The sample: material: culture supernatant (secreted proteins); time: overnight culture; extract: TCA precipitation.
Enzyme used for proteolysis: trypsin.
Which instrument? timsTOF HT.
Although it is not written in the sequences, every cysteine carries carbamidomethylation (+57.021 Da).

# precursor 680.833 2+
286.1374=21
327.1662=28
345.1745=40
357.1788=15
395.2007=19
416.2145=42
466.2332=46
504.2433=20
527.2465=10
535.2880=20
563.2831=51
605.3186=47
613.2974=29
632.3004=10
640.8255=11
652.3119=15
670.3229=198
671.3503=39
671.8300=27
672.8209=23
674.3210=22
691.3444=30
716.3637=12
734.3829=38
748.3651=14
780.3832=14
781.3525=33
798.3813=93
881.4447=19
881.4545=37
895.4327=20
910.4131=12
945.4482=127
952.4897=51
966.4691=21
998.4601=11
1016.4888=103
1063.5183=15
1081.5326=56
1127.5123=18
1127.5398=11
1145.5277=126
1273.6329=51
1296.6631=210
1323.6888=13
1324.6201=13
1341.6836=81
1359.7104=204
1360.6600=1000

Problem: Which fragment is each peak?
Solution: y3 +M[+15.9949]TK 395.2007; y4 +A 466.2332; y5 +F 613.2974; y6 +G 670.3229; y7 +Q 798.3813; y8 +F 945.4482; y9 +A 1016.4888; y10 +E 1145.5277; y11 +K 1273.6329; b3 +SKE 345.1745; b4 +A 416.2145; b5 +F 563.2831; b6 +Q 691.3444; b7 +G 748.3651; b8 +F 895.4327; b9 +A 966.4691; y6-H2O 652.3119; y7-CH4SO 734.3829; y7-NH3 781.3525; y8-CH4SO 881.4545; y9-CH4SO 952.4897; y10-CH4SO 1081.5326; y10-H2O 1127.5123; b3-H2O 327.1662; b6-NH3 674.3210; a5 535.2880; prec-H2O++ 671.8300; prec 1360.6600

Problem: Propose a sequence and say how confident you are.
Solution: SKEAFQGFAM[+15.9949]TK [99%]

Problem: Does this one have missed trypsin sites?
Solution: Yes, 1; the enzyme did not cut after K2.

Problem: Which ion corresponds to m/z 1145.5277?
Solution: m/z: 1145.5277 | Ion: y10 | Description: the last 10 residues (EAFQGFAMTK), charge 1+

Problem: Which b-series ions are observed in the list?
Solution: b3, b4, b5, b6, b7, b8 and b9.